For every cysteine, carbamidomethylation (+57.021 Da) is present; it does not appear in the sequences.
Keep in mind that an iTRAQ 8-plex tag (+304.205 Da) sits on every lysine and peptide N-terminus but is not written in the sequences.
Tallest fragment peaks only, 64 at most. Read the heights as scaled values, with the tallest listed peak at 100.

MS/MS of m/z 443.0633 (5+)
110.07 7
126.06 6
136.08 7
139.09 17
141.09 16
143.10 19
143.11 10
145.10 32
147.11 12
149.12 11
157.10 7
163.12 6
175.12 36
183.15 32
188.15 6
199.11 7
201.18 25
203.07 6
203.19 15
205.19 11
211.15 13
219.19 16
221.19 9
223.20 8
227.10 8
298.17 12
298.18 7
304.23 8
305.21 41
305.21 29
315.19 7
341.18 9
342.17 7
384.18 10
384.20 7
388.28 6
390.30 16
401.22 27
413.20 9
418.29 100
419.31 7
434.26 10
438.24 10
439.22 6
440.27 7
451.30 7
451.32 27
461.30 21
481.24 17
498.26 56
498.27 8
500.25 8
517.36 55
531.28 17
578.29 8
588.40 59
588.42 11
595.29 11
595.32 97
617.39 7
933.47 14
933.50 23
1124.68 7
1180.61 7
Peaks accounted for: 175.12 is y(1), 401.22 is y(3), 498.26 is y(4), 595.32 is y(5), 298.17 is y(5) 2+, 1124.68 is y(7), 418.29 is b(1), 517.36 is b(2), 588.40 is b(3), 384.18 is y(3)-NH3, 481.24 is y(4)-NH3, 578.29 is y(5)-NH3, 390.30 is a(1), 183.15 is internal-PL-CO, 199.11 is internal-PE-CO, 203.07 is internal-SD, 211.15 is internal-PL, 227.10 is internal-PE, 298.18 is internal-PLS, 413.20 is internal-PLSD, 617.39 is internal-SPK, 305.21 is whole tag
ID: IVAPLSDSPKPPPER
Match confidence: 99%
Calculated monoisotopic mass: 2210.2884 Da
Mass error: -3.8 ppm
Intensity explained: 54%
Bond coverage: 8 of 14
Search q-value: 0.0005
Taxon: Felis catus

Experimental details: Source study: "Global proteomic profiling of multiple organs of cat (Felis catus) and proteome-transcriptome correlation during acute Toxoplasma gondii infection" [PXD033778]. Sample: Felis catus. Conditions of this sample: time: 7 days post-infection. Digested with trypsin. Instrument for these spectra: TripleTOF 5600.